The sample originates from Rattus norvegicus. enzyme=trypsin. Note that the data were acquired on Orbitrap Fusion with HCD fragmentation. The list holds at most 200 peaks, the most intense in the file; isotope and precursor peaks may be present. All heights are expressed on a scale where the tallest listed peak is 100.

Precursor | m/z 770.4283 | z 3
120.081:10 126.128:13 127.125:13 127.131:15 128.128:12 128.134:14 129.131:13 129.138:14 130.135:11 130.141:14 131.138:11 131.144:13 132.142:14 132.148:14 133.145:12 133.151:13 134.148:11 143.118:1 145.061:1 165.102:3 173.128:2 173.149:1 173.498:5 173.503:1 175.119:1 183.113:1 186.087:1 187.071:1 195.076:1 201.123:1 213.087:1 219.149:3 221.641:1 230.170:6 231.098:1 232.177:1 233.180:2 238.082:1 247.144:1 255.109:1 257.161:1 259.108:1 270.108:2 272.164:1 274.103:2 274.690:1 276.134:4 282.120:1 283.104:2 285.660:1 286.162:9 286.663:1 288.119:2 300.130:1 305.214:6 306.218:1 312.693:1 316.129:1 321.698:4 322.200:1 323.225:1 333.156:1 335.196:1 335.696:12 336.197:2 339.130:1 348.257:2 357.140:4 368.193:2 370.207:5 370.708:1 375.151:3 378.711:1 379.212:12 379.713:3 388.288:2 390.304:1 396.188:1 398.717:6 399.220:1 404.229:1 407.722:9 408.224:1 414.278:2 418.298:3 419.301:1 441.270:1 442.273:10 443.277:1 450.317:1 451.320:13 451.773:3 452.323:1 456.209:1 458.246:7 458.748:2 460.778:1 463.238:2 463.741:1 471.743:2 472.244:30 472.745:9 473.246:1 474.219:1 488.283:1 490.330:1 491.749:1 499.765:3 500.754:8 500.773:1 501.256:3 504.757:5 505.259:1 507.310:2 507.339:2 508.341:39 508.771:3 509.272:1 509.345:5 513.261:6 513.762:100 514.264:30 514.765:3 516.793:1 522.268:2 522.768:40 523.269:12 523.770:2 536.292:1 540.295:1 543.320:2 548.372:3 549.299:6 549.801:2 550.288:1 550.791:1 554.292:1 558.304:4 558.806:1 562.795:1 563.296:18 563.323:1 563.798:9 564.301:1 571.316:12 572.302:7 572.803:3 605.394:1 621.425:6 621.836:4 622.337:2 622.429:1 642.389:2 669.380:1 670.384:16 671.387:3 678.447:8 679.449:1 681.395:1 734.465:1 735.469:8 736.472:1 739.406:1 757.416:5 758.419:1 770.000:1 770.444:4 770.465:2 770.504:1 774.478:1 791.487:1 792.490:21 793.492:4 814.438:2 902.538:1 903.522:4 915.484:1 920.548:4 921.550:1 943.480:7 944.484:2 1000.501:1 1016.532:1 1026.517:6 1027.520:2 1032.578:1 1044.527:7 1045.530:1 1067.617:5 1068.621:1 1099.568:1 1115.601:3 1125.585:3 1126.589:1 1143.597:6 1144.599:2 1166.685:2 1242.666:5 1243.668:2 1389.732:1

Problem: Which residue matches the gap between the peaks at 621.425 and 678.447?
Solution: The spacing comes out at 57.022. That corresponds to glycine (G), residue mass 57.021.

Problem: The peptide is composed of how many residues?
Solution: 17 residues in total.

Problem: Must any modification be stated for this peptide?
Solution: Yes. Reportable: a TMTpro tag on the N-terminus and a TMTpro tag on K17.

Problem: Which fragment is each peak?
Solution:
451.320	y1
508.341	y2
621.425	y3
678.447	y4
735.469	y5
792.490	y6
920.548	y7
460.778	y7++
1067.617	y8
1166.685	y9
442.273	b1
221.641	b1++
571.316	b2
286.162	b2++
670.384	b3
335.696	b3++
757.416	b4
379.212	b4++
814.438	b5
407.722	b5++
943.480	b6
472.244	b6++
1044.527	b7
522.768	b7++
1143.597	b8
572.302	b8++
1242.666	b9
621.836	b9++
1389.732	b10
490.330	y2-H2O
903.522	y7-NH3
739.406	b4-H2O
370.207	b4-H2O++
398.717	b5-H2O++
463.238	b6-H2O++
1026.517	b7-H2O
513.762	b7-H2O++
1125.585	b8-H2O
563.296	b8-H2O++
414.278	a1
543.320	a2
642.389	a3
915.484	a6
1016.532	a7
1115.601	a8
145.061	internal-SG
173.128	internal-TV-CO
183.113	internal-TV-H2O
186.087	internal-QG
187.071	internal-GE
201.123	internal-TV
213.087	internal-ET-H2O
219.149	internal-VF-CO
231.098	internal-ET
247.144	internal-VF
270.108	internal-GET-H2O
274.103	internal-SGE
276.134	internal-FQ
288.119	internal-GET
300.130	internal-QGGG
333.156	internal-FQG
375.151	internal-SGET
120.081	imm F
305.214	intact tag
126.128	tag reporter
127.125	tag reporter
127.131	tag reporter
128.128	tag reporter
128.134	tag reporter
129.131	tag reporter
129.138	tag reporter
130.135	tag reporter
130.141	tag reporter
131.138	tag reporter
131.144	tag reporter
132.142	tag reporter
132.148	tag reporter
133.145	tag reporter
133.151	tag reporter
134.148	tag reporter
286.663	b2++ isotope
306.218	intact tag isotope
336.197	b3++ isotope
370.708	b4-H2O++ isotope
379.713	b4++ isotope
399.220	b5-H2O++ isotope
408.224	b5++ isotope
443.277	b1 isotope
452.323	y1 isotope
463.741	b6-H2O++ isotope
472.745	b6++ isotope
473.246	b6++ 2nd isotope
509.345	y2 isotope
514.264	b7-H2O++ isotope
514.765	b7-H2O++ 2nd isotope
523.269	b7++ isotope
523.770	b7++ 2nd isotope
563.798	b8-H2O++ isotope
564.301	b8-H2O++ 2nd isotope
572.803	b8++ isotope
622.337	b9++ isotope
622.429	y3 isotope
671.387	b3 isotope
679.449	y4 isotope
736.472	y5 isotope
758.419	b4 isotope
793.492	y6 isotope
921.550	y7 isotope
944.484	b6 isotope
1027.520	b7-H2O isotope
1045.530	b7 isotope
1068.621	y8 isotope
1126.589	b8-H2O isotope
1144.599	b8 isotope
1243.668	b9 isotope

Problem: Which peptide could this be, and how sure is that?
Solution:
- [TMTpro]-HEVSGETVVFQGGGLGK[TMTpro] [0.99]

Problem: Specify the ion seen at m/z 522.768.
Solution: That peak, m/z 522.768, is b7++: the first 7 residues (HEVSGET), charge 2+.